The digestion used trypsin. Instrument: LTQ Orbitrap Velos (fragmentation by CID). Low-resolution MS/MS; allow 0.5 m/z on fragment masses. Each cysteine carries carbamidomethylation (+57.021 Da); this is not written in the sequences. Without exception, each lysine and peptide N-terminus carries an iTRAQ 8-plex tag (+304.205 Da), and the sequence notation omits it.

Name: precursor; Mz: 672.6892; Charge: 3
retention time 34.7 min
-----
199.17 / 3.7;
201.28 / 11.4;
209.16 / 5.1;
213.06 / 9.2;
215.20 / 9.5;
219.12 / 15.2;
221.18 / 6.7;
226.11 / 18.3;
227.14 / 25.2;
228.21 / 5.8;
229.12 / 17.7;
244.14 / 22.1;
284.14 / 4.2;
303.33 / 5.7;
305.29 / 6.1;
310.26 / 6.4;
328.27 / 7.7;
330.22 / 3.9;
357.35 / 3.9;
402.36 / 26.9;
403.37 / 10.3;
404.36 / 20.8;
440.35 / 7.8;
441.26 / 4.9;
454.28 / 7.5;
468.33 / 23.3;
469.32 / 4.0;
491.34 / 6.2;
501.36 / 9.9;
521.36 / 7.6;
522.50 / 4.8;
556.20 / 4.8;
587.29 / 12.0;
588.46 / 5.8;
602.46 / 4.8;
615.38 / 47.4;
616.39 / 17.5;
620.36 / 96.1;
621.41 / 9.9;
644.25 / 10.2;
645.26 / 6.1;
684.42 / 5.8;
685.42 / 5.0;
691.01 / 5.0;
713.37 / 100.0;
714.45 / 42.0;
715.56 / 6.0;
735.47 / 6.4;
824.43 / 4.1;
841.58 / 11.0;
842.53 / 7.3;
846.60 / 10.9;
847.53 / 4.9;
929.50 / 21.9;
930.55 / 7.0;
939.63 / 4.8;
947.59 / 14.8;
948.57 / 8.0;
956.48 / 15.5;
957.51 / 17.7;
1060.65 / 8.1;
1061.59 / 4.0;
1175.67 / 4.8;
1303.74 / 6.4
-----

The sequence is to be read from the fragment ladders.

Precursor m/z 672.6892, charge 3+, neutral mass 2015.046 Da.

y ions, from the C-terminus, starting at water plus a proton (19.018):
y2 303.33: +284.31 = possibly F + H, or H + M(+15.99), or Q + R
y3 402.36: +99.03 = V
y4 501.36: +99.00 = V
y6 713.37: +212.01 = possibly D + P, or L/I + V
y7 841.58: +128.21 = Q
y8 956.48: +114.90 = D
Intact peptide (MH+) less the final y ion: 1059.57 = a gap that this step does not resolve

b ions in order from the N-terminus, measured from a proton (1.007):
b1 404.36: +403.35 = V with the terminal +304.21
b2 491.34: +86.98 = S
b3 620.36: +129.02 = E
b5 846.60: +226.24 = possibly E + P, or L/I + L/I
b6 947.59: +100.99 = T
b7 1060.65: +113.06 = L/I
b8 1175.67: +115.02 = D
b9 1303.74: +128.07 = Q

Together the steps give VSE<226.24>TLDQ<212.01>VV<284.31>, with each open stretch written as its mass. Any L could be I.

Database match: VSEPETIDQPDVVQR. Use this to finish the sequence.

Gap 226.24 -> PE (226.095)
Gap 212.01 -> PD (212.080)
Gap 284.31 -> QR (284.160)
Its calculated mass is 2015.048 Da, and the precursor gives 2015.046.

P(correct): 99%
Explained peaks:
y2 303.33
y6++ 357.35
y3 402.36
y3 isotope 403.37
b1 404.36
b2 491.34
y4 501.36
b3-H2O 602.46
b3 620.36
b3 isotope 621.41
y6 713.37
y6 isotope 714.45
y7-NH3 824.43
y7 841.58
y7 isotope 842.53
b5 846.60
b5 isotope 847.53
b6-H2O 929.50
b6-H2O isotope 930.55
b6 947.59
b6 isotope 948.57
y8 956.48
b7 1060.65
b7 isotope 1061.59
b8 1175.67
b9 1303.74